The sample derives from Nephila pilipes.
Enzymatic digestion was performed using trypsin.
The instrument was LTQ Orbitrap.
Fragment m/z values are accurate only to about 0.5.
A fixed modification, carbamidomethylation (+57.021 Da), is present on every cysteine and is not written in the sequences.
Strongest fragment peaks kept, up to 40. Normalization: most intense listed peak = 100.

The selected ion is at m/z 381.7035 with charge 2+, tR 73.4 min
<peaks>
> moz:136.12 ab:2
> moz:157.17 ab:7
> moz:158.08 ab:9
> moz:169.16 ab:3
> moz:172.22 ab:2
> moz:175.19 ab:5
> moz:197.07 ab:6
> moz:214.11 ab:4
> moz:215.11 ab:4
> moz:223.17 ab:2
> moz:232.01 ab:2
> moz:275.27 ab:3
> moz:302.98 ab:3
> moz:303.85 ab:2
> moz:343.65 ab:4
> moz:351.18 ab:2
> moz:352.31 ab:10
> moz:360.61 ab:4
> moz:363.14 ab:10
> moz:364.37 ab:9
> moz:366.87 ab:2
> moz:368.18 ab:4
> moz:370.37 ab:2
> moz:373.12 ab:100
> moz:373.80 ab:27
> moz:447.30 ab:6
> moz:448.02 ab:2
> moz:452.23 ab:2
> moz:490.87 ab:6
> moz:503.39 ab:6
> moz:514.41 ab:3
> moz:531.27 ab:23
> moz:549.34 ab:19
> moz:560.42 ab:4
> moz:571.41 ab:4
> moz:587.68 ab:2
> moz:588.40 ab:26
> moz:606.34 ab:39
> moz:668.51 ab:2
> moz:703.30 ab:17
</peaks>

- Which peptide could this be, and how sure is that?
  RGPGYGR (prob. 99%)

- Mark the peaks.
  [(373.12, "p-H2O^2"), (606.34, "y6"), (588.40, "b6"), (531.27, "b5"), (549.34, "y5"), (158.08, "y1-NH3"), (157.17, "y1-H2O"), (503.39, "a5"), (197.07, "b2-NH3"), (175.19, "y1"), (215.11, "y2-NH3"), (368.18, "b4"), (560.42, "a6"), (571.41, "b6-NH3"), (514.41, "b5-NH3"), (275.27, "y5^2"), (351.18, "b4-NH3"), (136.12, "imm. Y")]

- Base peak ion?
  The ion at m/z 373.12 is p-H2O^2, corresponding to the whole peptide after loss of water.